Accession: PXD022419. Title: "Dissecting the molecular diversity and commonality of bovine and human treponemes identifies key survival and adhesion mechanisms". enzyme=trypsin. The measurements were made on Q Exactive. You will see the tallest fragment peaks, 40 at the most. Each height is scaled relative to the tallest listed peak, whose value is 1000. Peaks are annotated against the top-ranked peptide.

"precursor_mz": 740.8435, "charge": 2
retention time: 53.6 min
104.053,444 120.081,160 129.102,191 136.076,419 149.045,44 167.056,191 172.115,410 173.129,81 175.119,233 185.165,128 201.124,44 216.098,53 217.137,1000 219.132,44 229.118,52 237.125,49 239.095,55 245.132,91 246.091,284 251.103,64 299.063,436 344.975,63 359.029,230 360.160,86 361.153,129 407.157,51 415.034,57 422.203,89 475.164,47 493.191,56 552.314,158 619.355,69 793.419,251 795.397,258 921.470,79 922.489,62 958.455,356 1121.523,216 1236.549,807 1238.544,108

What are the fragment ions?
y1 +R at 175.119 | y4 +IYT at 552.314 | y6 +NE at 795.397 | y7 +Y at 958.455 | y8 +Y at 1121.523 | y9 +D at 1236.549 | b2 +MI at 245.132 | b3 +D at 360.160 | y3-NH3 at 422.203 | a2 at 217.137 | int ID-CO at 201.124 | int ID at 229.118 | int YNE at 407.157 | Imm-M at 104.053 | Imm-Y at 136.076

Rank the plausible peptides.
1. MIDYYNEIYTR | very strong, 99%

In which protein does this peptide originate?
Uncharacterized protein (TPHV1_20140, A0A0B7GT15, Treponema phagedenis), residues 1 to 11; number of other genes with the same peptide: 1.

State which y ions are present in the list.
y1, y4, y6, y7, y8 and y9.